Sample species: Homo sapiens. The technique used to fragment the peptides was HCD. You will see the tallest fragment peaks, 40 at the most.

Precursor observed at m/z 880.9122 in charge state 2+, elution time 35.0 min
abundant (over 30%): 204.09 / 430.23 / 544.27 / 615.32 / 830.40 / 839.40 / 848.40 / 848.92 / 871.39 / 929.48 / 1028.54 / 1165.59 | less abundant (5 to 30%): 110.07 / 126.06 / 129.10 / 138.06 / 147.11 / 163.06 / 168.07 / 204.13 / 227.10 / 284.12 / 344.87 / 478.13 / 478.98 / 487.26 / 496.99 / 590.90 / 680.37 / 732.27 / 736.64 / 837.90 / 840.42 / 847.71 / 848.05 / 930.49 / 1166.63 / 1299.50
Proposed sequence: EYGM(+15.99)VHVVSQAGGPEGK - high
Mods: oxidation on M4
Mass error: -5.7 ppm
Cleavages seen: 10 of 16
Protein: Signal peptide peptidase-like 2B (SPPL2B, Q8TCT7)
Protein's organism: Homo sapiens
Peak identities:
ion	m/z
y1	147.11
y2	204.13
y4	430.23
y5	487.26
y6	544.27
y7	615.32
y9	830.40
y10	929.48
y11	1028.54
y12	1165.59
y1-H2O	129.10
parent-CH4SO(2+)	848.92
int GPE	284.12
immonium H	110.07